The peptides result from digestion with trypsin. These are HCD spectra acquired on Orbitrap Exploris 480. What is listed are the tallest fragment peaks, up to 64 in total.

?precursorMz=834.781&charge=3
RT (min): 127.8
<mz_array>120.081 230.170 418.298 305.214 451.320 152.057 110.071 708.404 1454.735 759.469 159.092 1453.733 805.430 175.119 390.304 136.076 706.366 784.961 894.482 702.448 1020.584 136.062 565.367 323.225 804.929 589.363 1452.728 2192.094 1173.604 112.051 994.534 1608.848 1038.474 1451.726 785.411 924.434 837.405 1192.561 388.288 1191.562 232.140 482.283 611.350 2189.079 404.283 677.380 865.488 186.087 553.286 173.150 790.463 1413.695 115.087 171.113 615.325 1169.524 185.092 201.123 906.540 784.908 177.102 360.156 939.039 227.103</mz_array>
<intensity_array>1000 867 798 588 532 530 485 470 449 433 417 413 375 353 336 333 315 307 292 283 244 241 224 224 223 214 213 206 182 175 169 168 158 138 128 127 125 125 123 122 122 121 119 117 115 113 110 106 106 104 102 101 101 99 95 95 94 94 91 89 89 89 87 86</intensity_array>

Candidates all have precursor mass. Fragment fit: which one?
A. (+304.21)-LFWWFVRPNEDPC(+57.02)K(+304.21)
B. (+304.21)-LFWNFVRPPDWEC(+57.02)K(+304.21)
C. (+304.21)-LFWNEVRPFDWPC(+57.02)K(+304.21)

C ((+304.21)-LFWNEVRPFDWPC(+57.02)K(+304.21)).

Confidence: very strong, 99%
What each peak is:
imm(F): 120.081
imm(W): 159.092
intact tag: 305.214
internal PFD: 360.156
a1: 390.304
b1: 418.298
y1: 451.320
b2: 565.367
y2: 611.350
y3: 708.404
b10²⁺: 804.929
b10²⁺ isotope: 805.430
b4: 865.488
y4: 894.482
b5: 994.534
b10: 1608.848